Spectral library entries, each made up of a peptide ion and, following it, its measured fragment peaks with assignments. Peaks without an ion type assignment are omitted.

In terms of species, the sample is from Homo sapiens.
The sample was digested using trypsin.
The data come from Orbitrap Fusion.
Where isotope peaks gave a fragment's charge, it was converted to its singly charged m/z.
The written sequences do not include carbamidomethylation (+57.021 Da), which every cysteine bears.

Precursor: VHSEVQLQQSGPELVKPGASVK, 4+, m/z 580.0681
101.071 | 54 immonium Q;
102.055 | 11 immonium E;
110.071 | 16 immonium H;
129.066 | 39 int GA;
129.102 | 38 y1-H2O;
130.086 | 16 y1-NH3;
147.113 | 27 y1;
187.107 | 14 int SV;
217.081 | 10 int SE;
227.104 | 13 b4²⁺;
237.133 | 47 b2;
242.149 | 20 int QL;
257.123 | 14 int QQ;
444.206 | 11 int SEVQ;
453.209 | 44 b4;
534.271 | 34 b5-H2O;
552.275 | 63 b5;
558.324 | 90 y6;
562.833 | 23 y11²⁺;
680.335 | 100 b6;
686.417 | 42 y7;
698.888 | 18 y14²⁺;
754.407 | 19 y15-NH3²⁺;
785.480 | 28 y8;
793.414 | 32 b7;
1181.680 | 29 y12;
1268.714 | 42 y13;
1378.751 | 41 y14-H2O
Reliability: 0.99